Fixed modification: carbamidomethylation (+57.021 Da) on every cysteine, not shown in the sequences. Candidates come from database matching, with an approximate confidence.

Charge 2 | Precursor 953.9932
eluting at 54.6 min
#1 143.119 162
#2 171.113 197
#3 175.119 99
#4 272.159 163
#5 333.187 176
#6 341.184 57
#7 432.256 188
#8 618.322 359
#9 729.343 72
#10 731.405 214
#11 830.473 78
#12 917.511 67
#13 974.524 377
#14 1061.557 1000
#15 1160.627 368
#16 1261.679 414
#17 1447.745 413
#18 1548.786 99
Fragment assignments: 175.119 (y1 +R), 333.187 (y3 +SA), 432.256 (y4 +V), 618.322 (y6 +GE), 731.405 (y7 +I), 830.473 (y8 +V), 917.511 (y9 +S), 974.524 (y10 +G), 1061.557 (y11 +S), 1160.627 (y12 +V), 1261.679 (y13 +T), 1447.745 (y15 +GE), 1548.786 (y16 +T), 171.113 (b2 +AV), 272.159 (b3 +T), 341.184 (b4-H2O), 729.343 (b8-H2O), 143.119 (a2)
Assignment: AVTSTGETVSGSVIGEVSAR (prob. 0.99)
Modified residues: none
Calculated mass: 1905.9643 Da

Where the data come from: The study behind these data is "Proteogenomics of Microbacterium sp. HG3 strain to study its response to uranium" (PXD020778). Species: Microbacterium sp. Sample details: strain: HG3. Proteins were subjected to digestion with trypsin. Note that the instrument was Q Exactive HF.